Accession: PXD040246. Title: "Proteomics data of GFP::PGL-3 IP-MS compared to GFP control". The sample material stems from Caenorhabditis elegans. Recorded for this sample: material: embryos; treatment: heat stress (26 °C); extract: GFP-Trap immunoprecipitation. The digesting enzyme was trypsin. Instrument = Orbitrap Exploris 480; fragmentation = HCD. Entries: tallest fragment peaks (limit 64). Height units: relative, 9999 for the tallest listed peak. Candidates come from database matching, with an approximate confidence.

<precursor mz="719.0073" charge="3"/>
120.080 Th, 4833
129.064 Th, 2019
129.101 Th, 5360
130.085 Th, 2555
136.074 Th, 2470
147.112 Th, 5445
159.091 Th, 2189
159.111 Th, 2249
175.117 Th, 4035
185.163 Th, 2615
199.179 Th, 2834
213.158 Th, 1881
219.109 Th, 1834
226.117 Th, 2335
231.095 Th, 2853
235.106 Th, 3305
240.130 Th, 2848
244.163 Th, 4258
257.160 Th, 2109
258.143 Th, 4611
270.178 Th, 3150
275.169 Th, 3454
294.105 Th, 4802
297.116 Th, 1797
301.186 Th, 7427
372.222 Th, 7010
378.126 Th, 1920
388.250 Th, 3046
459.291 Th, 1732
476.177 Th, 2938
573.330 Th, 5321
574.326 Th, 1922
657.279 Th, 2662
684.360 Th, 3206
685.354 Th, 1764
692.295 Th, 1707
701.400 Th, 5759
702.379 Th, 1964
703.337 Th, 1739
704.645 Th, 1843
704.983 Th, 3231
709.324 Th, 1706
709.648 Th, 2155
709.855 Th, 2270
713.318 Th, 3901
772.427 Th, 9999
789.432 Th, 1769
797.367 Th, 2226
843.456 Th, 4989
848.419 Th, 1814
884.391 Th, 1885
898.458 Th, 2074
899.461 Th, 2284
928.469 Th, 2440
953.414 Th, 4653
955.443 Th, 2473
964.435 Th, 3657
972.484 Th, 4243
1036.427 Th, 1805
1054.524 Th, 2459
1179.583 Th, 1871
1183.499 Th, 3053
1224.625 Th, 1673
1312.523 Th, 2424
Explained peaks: 120.080 -> imm. F | 129.101 -> y1-H2O | 130.085 -> y1-NH3 | 136.074 -> imm. Y | 147.112 -> y1 | 257.160 -> y2-H2O | 258.143 -> y2-NH3 | 275.169 -> y2 | 388.250 -> y3 | 459.291 -> y4 | 573.330 -> y5 | 684.360 -> y6-NH3 | 692.295 -> b12++ | 701.400 -> y6 | 713.318 -> parent-NH3+++ | 772.427 -> y7 | 843.456 -> y8 | 884.391 -> b16++ | 953.414 -> b8 | 1036.427 -> b9-H2O | 1183.499 -> b10 | 1312.523 -> b11
Shortlist:
* GYGFVH(ox)FETEEAAQNAIQK [35%]
* something else [65%]